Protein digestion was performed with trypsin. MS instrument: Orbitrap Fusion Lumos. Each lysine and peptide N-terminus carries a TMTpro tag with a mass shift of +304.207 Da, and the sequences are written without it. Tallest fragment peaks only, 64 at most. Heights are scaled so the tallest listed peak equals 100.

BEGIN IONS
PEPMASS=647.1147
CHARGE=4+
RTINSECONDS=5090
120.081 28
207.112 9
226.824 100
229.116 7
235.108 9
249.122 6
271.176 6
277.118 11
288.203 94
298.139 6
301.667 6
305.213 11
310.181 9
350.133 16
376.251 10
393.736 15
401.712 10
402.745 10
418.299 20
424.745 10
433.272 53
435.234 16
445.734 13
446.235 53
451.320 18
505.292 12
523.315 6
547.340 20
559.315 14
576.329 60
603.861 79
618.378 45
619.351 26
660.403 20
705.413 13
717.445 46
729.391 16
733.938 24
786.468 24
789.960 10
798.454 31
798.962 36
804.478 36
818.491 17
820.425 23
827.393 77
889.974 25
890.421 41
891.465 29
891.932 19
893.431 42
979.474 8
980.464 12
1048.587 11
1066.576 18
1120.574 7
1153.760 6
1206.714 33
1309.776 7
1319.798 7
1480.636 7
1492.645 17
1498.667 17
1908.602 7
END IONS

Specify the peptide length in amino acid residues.
16 residues long.

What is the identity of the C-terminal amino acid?
Arginine, i.e. R.

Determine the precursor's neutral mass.
A neutral mass of 2584.430 Da follows from (m/z − 1.00728) × 4.

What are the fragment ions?
120.08 -> immonium F, 305.21 -> tag ion, 433.27 -> b1, 435.23 -> y3, 603.86 -> y7++, 619.35 -> b2, 660.40 -> y8++, 733.94 -> y9++, 798.45 -> y10++, 798.96 -> y10++ iso1, 820.43 -> b4, 891.47 -> b5, 1206.71 -> y7, 1319.80 -> y8

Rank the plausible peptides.
1. QWSNAVEFLPEIKPYR [confident, 99%]

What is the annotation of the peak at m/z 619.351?
The ion b2 accounts for m/z 619.351: the first 2 residues (QW), charge 1+.